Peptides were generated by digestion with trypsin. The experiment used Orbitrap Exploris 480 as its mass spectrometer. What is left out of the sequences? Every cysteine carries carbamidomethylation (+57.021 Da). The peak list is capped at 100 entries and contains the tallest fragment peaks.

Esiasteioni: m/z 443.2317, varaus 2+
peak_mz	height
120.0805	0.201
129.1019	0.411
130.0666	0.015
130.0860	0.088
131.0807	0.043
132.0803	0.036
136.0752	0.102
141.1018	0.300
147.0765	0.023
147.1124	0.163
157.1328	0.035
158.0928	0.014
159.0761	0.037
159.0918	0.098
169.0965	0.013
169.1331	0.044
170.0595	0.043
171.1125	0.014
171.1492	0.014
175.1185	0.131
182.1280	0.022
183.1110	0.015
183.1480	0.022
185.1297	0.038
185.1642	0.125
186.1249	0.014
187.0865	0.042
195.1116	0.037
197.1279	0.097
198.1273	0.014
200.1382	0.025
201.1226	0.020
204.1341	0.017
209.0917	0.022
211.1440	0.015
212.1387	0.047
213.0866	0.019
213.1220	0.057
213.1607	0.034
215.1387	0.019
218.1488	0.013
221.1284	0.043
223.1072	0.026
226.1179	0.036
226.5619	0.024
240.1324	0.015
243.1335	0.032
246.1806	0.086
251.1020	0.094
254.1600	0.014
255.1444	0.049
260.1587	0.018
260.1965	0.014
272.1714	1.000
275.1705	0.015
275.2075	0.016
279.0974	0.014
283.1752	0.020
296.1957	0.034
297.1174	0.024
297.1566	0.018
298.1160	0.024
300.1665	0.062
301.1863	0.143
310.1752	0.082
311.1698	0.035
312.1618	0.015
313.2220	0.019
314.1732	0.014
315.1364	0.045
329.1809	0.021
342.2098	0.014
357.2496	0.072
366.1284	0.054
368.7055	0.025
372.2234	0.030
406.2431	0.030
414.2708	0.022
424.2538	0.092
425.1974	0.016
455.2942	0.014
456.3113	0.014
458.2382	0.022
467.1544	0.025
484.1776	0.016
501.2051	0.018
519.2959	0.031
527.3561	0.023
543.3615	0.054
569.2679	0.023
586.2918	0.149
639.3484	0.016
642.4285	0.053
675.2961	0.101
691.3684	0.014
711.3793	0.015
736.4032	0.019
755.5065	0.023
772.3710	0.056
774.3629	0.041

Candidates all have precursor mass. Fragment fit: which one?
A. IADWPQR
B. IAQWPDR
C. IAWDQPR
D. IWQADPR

Answer: D

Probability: 0.98
Marked peaks:
158.0928  y1-NH3
159.0918  Imm-W
175.1185  y1
254.1600  y2-H2O
255.1444  y2-NH3
272.1714  y2
300.1665  b2
458.2382  y4
501.2051  internal-WQAD
569.2679  y5-NH3
586.2918  y5
772.3710  y6